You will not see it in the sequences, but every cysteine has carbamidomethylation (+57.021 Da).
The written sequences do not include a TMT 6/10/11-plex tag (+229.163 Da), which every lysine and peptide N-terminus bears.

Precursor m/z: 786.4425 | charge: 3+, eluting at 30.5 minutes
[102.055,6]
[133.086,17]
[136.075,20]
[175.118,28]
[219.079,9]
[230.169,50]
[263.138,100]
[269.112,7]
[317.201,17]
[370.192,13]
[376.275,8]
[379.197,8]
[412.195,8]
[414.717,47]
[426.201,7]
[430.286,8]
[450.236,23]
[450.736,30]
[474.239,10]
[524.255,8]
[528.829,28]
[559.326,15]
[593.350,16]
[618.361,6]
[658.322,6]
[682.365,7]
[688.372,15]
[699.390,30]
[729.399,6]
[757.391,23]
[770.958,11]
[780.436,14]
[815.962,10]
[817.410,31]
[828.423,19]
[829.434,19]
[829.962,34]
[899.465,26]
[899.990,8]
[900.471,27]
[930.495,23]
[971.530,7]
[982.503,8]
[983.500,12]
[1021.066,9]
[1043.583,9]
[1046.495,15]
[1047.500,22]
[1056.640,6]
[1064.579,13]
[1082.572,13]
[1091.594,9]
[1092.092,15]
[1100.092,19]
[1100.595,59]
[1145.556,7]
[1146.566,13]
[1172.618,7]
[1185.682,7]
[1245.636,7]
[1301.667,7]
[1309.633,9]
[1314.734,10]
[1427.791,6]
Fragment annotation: [(175.12, "y1 +R"), (699.39, "y5"), (1056.64, "y6 +K"), (528.83, "y6 2+"), (1185.68, "y7 +E"), (593.35, "y7 2+"), (1314.73, "y8 +E"), (770.96, "y10 2+ +LL"), (899.99, "y12 2+ +EE"), (1021.07, "y14 2+ +LE"), (317.20, "b1 +S"), (430.29, "b2 +L"), (559.33, "b3 +E"), (688.37, "b4 +E"), (817.41, "b5 +E"), (930.50, "b6 +L"), (1043.58, "b7 +L"), (1172.62, "b8 +E"), (1301.67, "b9 +E"), (829.96, "b10 2+ +K"), (971.53, "b12 2+ +PW"), (1092.09, "b14 2+ +QL"), (682.37, "y5-NH3"), (780.44, "parent-H2O 3+"), (412.20, "PWQ internal"), (102.06, "Imm-E"), (230.17, "cleaved tag")]
Peptide: SLEEELLEEKPWQLR (99%)
Elemental formula: C101[13C]8H175N23[15N]2O32; Theoretical neutral mass: 2356.3044 Da; Error: +0.5 ppm; Intensity explained: 39%; Cleavages seen: 12 of 14; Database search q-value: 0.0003; From protein: U3 small nucleolar ribonucleoprotein protein MPP10 (MPHOSPH10, A0A8V0ZUM7); Organism: Gallus gallus; Precursor neutral mass: 2356.306 Da; Residues whose order the peaks leave open: P11-W12, Q13-L14

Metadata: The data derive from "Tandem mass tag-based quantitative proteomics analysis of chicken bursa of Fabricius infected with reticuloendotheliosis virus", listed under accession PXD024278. Organism of origin: Gallus gallus. Proteins were cut into peptides with trypsin. Peptides were fragmented with HCD and the spectra were recorded on Q Exactive Plus.